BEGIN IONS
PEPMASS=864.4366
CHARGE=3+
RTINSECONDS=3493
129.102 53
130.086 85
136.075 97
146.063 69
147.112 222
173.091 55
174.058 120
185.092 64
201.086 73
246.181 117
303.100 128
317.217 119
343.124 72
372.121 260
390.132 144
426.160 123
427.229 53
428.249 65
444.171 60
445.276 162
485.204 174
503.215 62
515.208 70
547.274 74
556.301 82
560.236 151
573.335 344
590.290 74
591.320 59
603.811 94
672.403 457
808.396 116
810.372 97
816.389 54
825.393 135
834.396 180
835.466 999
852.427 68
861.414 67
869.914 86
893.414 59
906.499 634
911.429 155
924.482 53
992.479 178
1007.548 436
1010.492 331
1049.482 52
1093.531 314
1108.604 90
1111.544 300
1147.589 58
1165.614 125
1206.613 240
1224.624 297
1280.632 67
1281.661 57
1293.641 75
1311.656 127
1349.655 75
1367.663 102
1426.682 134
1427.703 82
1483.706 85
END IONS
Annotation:
y1 147.112
y2 246.181
y3 317.217
y4 445.276
y5 573.335
y6 672.403
y7 835.466
y8 906.499
y9 1007.548
y10 1108.604
y11 1165.614
y12 1280.632
y13 1367.663
b1 174.058
b2 303.100
b3 390.132
b4 503.215
b5 560.236
b7 810.372
b8 911.429
b9 1010.492
b10 1111.544
b11 1224.624
b12 1311.656
b13 1426.682
b14 1483.706
y1-H2O 129.102
y1-NH3 130.086
y4-NH3 428.249
y5-NH3 556.301
y13-H2O 1349.655
b3-H2O 372.121
b4-H2O 485.204
b8-H2O 893.414
b9-H2O 992.479
b10-H2O 1093.531
b10-H2O²⁺ 547.274
b11-H2O 1206.613
b11-H2O²⁺ 603.811
b12-H2O 1293.641
b16-H2O²⁺ 834.396
b17-H2O²⁺ 869.914
a1 146.063
internal TA 173.091
internal VQQA 427.229
imm Y 136.075
Proposed peptide: [Acetyl]-MESLGLHTVTLSDGTTAYVQQAVK, almost certain
PTMs: acetylation on the N-terminus
Chemical formula: C112H183N29O39S
Explained intensity: 86%
Bond coverage: 22 of 23
Protein's organism: Homo sapiens
Measured neutral mass: 2590.288 Da
Residues the ladder does not order: L6-H7

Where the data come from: The sample was prepared from Homo sapiens. The proteins were cleaved with trypsin. Ion dissociation was performed by HCD.